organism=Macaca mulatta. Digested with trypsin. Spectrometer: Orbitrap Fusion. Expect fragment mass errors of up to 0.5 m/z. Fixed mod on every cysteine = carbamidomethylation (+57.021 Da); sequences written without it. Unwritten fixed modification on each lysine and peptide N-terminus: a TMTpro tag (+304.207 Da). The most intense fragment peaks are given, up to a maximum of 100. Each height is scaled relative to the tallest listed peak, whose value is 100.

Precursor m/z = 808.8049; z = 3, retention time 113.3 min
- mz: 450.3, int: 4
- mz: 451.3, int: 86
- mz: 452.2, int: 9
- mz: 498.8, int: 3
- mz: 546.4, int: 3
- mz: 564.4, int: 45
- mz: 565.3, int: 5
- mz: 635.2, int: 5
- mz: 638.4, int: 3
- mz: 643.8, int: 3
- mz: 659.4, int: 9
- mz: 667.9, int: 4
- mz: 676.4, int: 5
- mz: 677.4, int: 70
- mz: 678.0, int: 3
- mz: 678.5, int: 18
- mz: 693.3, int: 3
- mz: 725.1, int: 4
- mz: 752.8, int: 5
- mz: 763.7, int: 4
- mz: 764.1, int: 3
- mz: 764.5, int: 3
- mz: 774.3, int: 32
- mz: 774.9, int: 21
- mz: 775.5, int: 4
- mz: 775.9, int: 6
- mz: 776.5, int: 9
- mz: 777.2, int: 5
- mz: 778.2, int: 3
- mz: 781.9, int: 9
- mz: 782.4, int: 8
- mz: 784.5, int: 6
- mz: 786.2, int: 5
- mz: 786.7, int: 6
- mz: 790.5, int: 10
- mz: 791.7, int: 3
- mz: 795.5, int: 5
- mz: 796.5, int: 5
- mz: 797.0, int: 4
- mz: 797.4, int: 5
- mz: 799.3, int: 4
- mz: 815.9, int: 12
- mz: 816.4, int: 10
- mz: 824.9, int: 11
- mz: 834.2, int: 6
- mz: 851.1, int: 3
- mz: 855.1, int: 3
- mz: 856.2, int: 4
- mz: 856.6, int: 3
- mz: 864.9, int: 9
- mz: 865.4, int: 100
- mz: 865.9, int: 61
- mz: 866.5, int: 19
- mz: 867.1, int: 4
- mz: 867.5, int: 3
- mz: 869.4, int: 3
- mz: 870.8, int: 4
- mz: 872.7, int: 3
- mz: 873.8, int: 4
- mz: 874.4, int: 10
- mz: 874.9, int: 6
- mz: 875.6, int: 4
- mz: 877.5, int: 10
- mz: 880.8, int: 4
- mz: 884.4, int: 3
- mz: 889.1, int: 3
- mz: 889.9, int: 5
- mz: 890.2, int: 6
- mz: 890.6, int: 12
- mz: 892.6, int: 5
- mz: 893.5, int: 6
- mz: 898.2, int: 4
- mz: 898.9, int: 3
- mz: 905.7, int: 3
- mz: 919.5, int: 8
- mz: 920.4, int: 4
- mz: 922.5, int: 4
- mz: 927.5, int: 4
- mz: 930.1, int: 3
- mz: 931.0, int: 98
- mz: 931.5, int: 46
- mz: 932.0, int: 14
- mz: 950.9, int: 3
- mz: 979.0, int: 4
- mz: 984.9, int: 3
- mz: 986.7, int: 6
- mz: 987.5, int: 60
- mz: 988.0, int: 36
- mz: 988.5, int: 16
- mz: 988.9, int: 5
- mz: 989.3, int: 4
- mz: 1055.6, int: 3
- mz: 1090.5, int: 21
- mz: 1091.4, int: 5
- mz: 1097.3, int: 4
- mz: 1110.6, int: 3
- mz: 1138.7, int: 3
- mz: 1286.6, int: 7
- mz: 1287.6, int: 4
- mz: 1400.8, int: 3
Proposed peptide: SDDALLGNPVNFTVILK, probability 0.99
Mods: only the fixed ones
Calculated mass: 2423.3921 Da
Bond coverage: 10 of 16
Order not shown by the fragments: S1-A4, G7-N8, P9-V10
What each peak is:
- b14-H2O^2, 865.4
- b15^2, 931.0
- y1, 451.3
- y3, 677.4
- b16^2, 987.5
- y2, 564.4
- b12^2, 774.3
- b8, 1090.5
- b13-H2O^2, 815.9
- b13^2, 824.9
- y5, 877.5
- b14^2, 874.4
- y4, 776.5
- y1 isotope, 452.2
- b6, 919.5
- b10, 1286.6
- y2 isotope, 565.3
- b8 isotope, 1091.4
- b6 isotope, 920.4
- y9^2, 667.9
- b10 isotope, 1287.6
- y7, 1138.7
- b11, 1400.8
- b4, 693.3